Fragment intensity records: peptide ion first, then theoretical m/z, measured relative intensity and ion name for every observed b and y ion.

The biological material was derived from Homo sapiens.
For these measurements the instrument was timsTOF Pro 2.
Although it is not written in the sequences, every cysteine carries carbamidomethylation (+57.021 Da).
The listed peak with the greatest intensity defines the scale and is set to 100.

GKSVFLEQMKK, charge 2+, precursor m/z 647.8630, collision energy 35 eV
1109.602=55 "y9"
1022.570=21 "y8"
923.502=72 "y7"
776.433=21 "y6"
663.349=70 "y5"
632.377=26 "b6"
534.307=21 "y4"
519.293=100 "b5"
372.224=23 "b4"
275.208=53 "y2"
273.156=64 "b3"

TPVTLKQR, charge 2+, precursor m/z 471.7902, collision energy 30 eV
841.525=13 "y7"
744.473=29 "y6"
645.404=100 "y5"
544.357=11 "y4"
431.272=10 "y3"
399.224=4 "b4"
303.178=13 "y2"
298.176=14 "b3"
199.108=29 "b2"

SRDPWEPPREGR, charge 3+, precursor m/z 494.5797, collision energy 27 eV
868.395=8 "b7"
840.432=9 "y7"
771.342=34 "b6"
711.390=18 "y6"
642.299=23 "b5"
625.799=16 "b10^2+"
619.799=8 "y10^2+"
614.337=28 "y5"
562.286=100 "y9^2+"
513.759=24 "y8^2+"
456.220=18 "b4"
359.167=8 "b3"
356.198=43 "y6^2+"
321.653=47 "b5^2+"
232.140=18 "y2"

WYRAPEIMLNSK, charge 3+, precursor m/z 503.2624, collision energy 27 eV
834.439=72 "y7"
803.383=63 "b6"
661.350=54 "y11^2+"
592.312=26 "y5"
579.819=54 "y10^2+"
461.272=100 "y4"

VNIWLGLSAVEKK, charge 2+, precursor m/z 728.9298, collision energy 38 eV
1357.784=13 "y12"
1243.741=28 "y11"
1130.657=68 "y10"
944.578=62 "y9"
831.493=95 "y8"
774.472=15 "y7"
683.388=29 "b6"
661.388=13 "y6"
626.366=100 "b5"
574.356=46 "y5"
513.282=35 "b4"
503.319=32 "y4"
327.203=81 "b3"
275.208=27 "y2"
214.119=29 "b2"

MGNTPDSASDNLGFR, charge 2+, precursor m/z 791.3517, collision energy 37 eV
1393.634=13 "y13"
1279.591=33 "y12"
1203.495=28 "b12"
1178.544=72 "y11"
1081.491=32 "y10"
976.368=15 "b10"
966.464=8 "y9"
879.432=38 "y8"
808.395=14 "y7"
774.309=14 "b8"
721.363=8 "y6"
606.336=44 "y5"
501.213=14 "b5"
492.293=6 "y4"
404.160=100 "b4"
379.209=57 "y3"
322.187=33 "y2"
303.112=56 "b3"

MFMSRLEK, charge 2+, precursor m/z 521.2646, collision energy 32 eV
910.482=33 "y7"
895.416=17 "b7"
766.374=24 "b6"
763.413=56 "y6"
653.290=5 "b5"
632.373=100 "y5"
410.157=12 "b3"
389.239=18 "y3"
279.116=5 "b2"
276.155=5 "y2"

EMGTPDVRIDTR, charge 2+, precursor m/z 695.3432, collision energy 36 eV
1114.520=47 "b10"
971.527=54 "y8"
886.409=12 "b8"
759.447=29 "y6"
504.278=56 "y4"
419.159=43 "b4"
391.194=26 "y3"
318.112=60 "b3"
276.167=100 "y2"

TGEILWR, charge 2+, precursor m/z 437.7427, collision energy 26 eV
773.430=42 "y6"
716.409=28 "y5"
587.366=100 "y4"
474.282=56 "y3"
401.203=12 "b4"
361.198=21 "y2"
288.119=4 "b3"

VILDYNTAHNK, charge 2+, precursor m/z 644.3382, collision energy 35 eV
1075.517=100 "y9"
962.433=49 "y8"
847.406=47 "y7"
684.342=80 "y6"
570.299=51 "y5"
398.215=27 "y3"